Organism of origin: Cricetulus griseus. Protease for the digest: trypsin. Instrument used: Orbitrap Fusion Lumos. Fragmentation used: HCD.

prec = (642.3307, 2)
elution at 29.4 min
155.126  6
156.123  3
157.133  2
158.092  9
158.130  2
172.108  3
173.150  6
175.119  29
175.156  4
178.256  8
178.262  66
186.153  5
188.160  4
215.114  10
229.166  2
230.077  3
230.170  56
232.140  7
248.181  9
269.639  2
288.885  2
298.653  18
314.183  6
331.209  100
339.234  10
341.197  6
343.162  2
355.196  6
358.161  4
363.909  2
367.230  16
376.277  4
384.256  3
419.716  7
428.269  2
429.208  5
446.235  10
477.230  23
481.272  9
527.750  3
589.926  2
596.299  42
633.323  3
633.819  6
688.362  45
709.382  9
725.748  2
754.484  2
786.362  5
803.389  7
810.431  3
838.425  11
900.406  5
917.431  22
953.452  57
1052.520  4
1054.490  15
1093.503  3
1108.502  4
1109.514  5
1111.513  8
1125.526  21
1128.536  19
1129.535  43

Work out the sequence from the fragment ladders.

Precursor (2+) at m/z 642.3307: neutral mass 1282.647 Da.

y ladder, read from the C-terminal end, beginning with water plus a proton (19.018):
y1 175.119: +156.101 = R
y2 232.140: +57.021 = G
y3 331.209: +99.069 = V
y4 446.235: +115.026 = D
y6 688.362: +242.127 = possibly E + L/I (order not shown)
y7 803.389: +115.027 = D
y8 917.431: +114.042 = N
Gap between the last y ion and the whole peptide (MH+): 366.22 = H with the terminal +229.16

In the b series, reading runs from the N-terminus and begins at a proton (1.007):
b1 367.230: +366.223 = H with the terminal +229.16
b2 481.272: +114.042 = N
b3 596.299: +115.027 = D
b4 709.382: +113.083 = L/I
b5 838.425: +129.043 = E
b6 953.452: +115.027 = D
b7 1052.520: +99.068 = V
What is left from the last b ion to MH+ less water: 213.12 = possibly G + R, or N + V (order not shown)

The peptide matched here is (tmt)-HNDLEDVGR; its mass is calculated as 1282.647 Da. The steps do not tell L from I, so the letters chosen there are not shown by the ladders.

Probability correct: 99%
Peak identities: 158.09 y1-NH3, 175.12 y1, 215.11 y2-NH3, 230.08 int ND, 230.17 cleaved tag, 232.14 y2, 314.18 y3-NH3, 331.21 y3, 339.23 a1, 343.16 int NDL, 355.20 b4^2, 358.16 int DLE, 367.23 b1, 419.72 b5^2, 429.21 y4-NH3, 446.24 y4, 477.23 b6^2, 481.27 b2, 596.30 b3, 633.32 precursor-H2O^2, 633.82 precursor-NH3^2, 688.36 y6, 709.38 b4, 786.36 y7-NH3, 803.39 y7, 810.43 a5, 838.43 b5, 900.41 y8-NH3, 917.43 y8, 953.45 b6, 1052.52 b7